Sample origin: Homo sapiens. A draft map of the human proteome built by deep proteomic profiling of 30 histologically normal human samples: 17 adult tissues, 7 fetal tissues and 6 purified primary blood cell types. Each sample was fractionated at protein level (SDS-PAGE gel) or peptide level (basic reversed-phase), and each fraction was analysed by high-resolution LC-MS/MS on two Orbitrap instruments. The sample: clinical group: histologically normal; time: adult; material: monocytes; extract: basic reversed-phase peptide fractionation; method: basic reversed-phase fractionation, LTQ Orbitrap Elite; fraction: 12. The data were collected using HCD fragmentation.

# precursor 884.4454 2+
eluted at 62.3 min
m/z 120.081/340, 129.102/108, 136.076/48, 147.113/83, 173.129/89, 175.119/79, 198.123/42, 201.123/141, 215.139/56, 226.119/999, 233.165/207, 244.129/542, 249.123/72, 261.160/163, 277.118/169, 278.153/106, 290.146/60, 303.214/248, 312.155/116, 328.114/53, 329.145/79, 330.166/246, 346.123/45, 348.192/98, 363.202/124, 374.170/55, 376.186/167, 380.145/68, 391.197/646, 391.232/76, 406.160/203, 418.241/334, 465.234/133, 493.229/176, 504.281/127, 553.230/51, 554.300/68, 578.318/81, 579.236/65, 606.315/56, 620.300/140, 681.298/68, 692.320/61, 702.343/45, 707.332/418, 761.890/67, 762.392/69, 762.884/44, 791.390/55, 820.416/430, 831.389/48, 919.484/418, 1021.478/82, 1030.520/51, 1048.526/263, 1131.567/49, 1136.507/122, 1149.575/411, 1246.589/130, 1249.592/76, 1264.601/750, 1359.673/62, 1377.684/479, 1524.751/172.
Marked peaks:
147.113	y1+
303.214	y2+
418.241	y3+
620.300	y5+
707.332	y6+
820.416	y7+
919.484	y8+
1048.526	y9+
1149.575	y10+
1264.601	y11+
1377.684	y12+
1524.751	y13+
762.884	y13++
244.129	b2+
391.197	b3+
504.281	b4+
129.102	y1-H2O+
1030.520	y9-H2O+
1131.567	y10-H2O+
1246.589	y11-H2O+
1359.673	y12-H2O+
226.119	b2-H2O+
702.343	b6-H2O+
831.389	b7-H2O+
363.202	a3+
173.129	LS-CO internal
201.123	LS internal
233.165	LF-CO internal
261.160	LF internal
312.155	LDT-H2O internal
328.114	DTE-H2O internal
330.166	LDT internal
346.123	DTE internal
376.186	FLD internal
120.081	immonium F
Best match: [Carbamyl]-SLFLDTEVLSSDDRK
Probability correct: 99%
Not ruled out: -
PTMs: carbamylation on the N-terminus
Monoisotopic mass: 1766.8687 Da
Error: +4.3 ppm
Cleavages seen: 12 of 14
Protein's organism: Homo sapiens
Stretches of unproven order: S1-L2, S11-D12